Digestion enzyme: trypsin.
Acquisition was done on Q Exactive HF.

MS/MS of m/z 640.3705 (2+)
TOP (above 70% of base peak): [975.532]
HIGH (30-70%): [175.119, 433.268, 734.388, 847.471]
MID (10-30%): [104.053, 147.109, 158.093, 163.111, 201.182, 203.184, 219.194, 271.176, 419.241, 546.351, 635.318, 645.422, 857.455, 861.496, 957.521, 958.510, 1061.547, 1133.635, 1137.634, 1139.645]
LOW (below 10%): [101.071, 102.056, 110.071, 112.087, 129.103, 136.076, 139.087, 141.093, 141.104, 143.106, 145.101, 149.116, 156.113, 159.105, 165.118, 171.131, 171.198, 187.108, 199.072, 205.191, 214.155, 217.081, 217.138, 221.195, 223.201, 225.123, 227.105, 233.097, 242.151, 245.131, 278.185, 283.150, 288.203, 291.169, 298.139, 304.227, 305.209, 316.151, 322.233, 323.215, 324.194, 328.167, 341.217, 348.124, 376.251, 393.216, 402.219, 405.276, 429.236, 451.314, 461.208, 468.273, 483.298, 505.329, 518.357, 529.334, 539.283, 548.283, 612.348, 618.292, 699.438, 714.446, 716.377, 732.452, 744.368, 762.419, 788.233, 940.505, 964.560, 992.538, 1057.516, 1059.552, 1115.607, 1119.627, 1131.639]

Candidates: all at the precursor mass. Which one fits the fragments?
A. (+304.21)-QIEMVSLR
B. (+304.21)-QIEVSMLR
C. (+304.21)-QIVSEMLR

C, which is (+304.21)-QIVSEMLR.

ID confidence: 99%
Peak assignments: 101.071 Q immonium, 102.056 E immonium, 104.053 M immonium, 112.087 R-NH3 immonium, 158.093 y1-NH3, 175.119 y1, 271.176 y2-NH3, 288.203 y2, 298.139 int VSE-H2O, 316.151 int VSE, 348.124 int SEM, 402.219 y3-NH3, 405.276 a1, 419.241 y3, 429.236 int IVSE, 433.268 b1, 461.208 int SEML, 518.357 a2, 529.334 b2-NH3, 546.351 b2, 548.283 y4, 618.292 y5-NH3, 635.318 y5, 645.422 b3, 714.446 b4-H2O, 716.377 y6-H2O, 732.452 b4, 734.388 y6, 847.471 y7, 861.496 b5, 992.538 b6